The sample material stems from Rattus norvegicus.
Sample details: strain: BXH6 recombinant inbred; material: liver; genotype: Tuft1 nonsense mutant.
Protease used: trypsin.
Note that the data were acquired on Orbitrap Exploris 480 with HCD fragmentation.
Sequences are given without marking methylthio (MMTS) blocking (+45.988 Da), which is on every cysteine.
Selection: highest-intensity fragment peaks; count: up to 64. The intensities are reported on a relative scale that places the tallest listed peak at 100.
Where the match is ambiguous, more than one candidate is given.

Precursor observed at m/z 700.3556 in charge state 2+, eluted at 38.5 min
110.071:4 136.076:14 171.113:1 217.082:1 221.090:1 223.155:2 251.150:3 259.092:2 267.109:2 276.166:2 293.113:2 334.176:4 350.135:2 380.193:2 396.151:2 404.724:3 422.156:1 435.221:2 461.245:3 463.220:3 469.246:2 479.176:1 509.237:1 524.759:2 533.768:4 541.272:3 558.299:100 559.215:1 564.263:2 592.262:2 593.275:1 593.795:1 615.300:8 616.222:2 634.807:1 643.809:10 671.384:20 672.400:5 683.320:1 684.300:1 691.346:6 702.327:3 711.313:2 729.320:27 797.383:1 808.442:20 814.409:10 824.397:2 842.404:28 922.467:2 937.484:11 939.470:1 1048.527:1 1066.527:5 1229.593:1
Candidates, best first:
1. LGYEEHIPGQTR [99%]
Modified residues: none
Elemental formula: C61H94N18O20
Precursor error: +5.3 ppm
Explained intensity: 94%
Observed mass: 1398.697 Da
Residues whose order the peaks leave open: G9-Q10, T11-R12
Explained peaks: 110.07: H immonium; 136.08: Y immonium; 171.11: b2; 221.09: internal-GY; 223.16: internal-HI-CO; 251.15: internal-HI; 259.09: internal-EE; 267.11: internal-EH; 276.17: y2; 293.11: internal-YE; 334.18: b3; 350.14: internal-GYE; 380.19: internal-EHI; 396.15: internal-EEH; 404.72: y7++; 422.16: internal-YEE; 435.22: a4; 461.25: y4; 463.22: b4; 469.25: y8++; 479.18: internal-GYEE; 509.24: internal-EEHI; 524.76: y9-H2O++; 533.77: y9++; 541.27: y5-NH3; 558.30: y5; 559.22: internal-YEEH; 564.26: a5; 592.26: b5; 615.30: y10++; 634.81: y11-H2O++; 643.81: y11++; 671.38: y6; 691.35: prec-H2O++; 711.31: b6-H2O; 729.32: b6; 808.44: y7; 814.41: a7; 824.40: b7-H2O; 842.40: b7; 937.48: y8; 1066.53: y9; 1229.59: y10